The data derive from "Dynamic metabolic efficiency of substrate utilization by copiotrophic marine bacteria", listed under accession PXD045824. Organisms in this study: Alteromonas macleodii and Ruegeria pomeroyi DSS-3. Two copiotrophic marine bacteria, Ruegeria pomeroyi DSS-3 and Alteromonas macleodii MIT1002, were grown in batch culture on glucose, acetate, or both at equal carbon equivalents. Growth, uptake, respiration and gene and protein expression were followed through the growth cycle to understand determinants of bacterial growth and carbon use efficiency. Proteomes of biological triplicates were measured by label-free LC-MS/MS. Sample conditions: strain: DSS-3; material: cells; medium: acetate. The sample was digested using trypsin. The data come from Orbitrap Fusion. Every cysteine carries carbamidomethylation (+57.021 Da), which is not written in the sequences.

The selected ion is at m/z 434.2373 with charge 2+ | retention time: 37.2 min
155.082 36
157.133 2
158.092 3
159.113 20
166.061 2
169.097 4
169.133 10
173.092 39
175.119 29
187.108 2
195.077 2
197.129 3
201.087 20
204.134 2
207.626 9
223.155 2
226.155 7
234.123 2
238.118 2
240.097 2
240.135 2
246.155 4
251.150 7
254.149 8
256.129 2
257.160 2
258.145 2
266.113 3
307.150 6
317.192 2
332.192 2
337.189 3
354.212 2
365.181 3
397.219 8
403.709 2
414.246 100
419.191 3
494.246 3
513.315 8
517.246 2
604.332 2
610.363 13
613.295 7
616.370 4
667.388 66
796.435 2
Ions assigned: 175.119 = y1, 246.155 = y2, 317.192 = y3, 414.246 = y4, 207.626 = y4²⁺, 513.315 = y5, 257.160 = y5²⁺, 610.363 = y6, 667.388 = y7, 796.435 = y8, 201.087 = b2, 158.092 = y1-NH3, 397.219 = y4-NH3, 240.097 = b3-H2O, 173.092 = a2, 155.082 = internal GP, 169.097 = internal PA, 169.133 = internal PV-CO, 197.129 = internal PV, 240.135 = internal PAA, 254.149 = internal GPV
Match: AEGPVPAAR
ID confidence: very strong
Calculated monoisotopic mass: 866.4610 Da; Precursor mass error: -1.1 ppm; Explained intensity: 80%; Bonds covered: 8 of 8; From protein: Aspartate racemase (SPOA0062, Q5LLG5); Observed mass: 866.460 Da